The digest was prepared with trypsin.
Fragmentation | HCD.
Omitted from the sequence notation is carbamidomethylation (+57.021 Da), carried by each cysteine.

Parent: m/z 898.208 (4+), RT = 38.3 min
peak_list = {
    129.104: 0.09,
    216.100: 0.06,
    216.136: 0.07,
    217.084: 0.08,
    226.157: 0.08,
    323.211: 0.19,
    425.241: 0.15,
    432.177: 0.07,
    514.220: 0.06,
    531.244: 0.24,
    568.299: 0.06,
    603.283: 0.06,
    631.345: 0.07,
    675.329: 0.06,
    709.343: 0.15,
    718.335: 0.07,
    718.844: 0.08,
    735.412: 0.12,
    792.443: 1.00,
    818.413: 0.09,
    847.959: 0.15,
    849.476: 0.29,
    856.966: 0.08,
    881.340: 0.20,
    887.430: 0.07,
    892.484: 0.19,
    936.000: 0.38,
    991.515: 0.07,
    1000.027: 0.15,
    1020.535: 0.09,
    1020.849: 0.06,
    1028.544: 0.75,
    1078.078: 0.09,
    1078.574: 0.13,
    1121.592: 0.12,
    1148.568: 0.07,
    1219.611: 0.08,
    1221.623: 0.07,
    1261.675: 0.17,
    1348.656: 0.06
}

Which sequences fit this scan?
TDTNVSKPSFAAESVGQSAEPPKPSVEPALQQHR
Certainty: 99%

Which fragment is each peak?
216.10 (internal TN), 216.14 (internal SK), 217.08 (b2), 226.16 (internal KP), 323.21 (internal PPK), 425.24 (y7²⁺), 432.18 (b4), 514.22 (b5-NH3), 531.24 (b5), 568.30 (y4), 603.28 (internal PSFAAE), 631.35 (y11²⁺), 709.34 (b14-H2O²⁺), 735.41 (y13-NH3²⁺), 792.44 (y14²⁺), 847.96 (y15-H2O²⁺), 849.48 (y7), 856.97 (y15²⁺), 892.48 (y16²⁺), 936.00 (y17²⁺), 991.52 (y28³⁺), 1000.03 (y18²⁺), 1020.54 (y29³⁺), 1028.54 (y19²⁺), 1078.08 (y20²⁺), 1078.57 (y20²⁺ 13C), 1121.59 (y21²⁺), 1148.57 (b11), 1219.61 (b12), 1221.62 (y23²⁺), 1261.68 (y11), 1348.66 (b13)

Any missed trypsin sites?
Zero.

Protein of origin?
BCL-6 corepressor (BCOR, Q6W2J9), residues 817 to 850.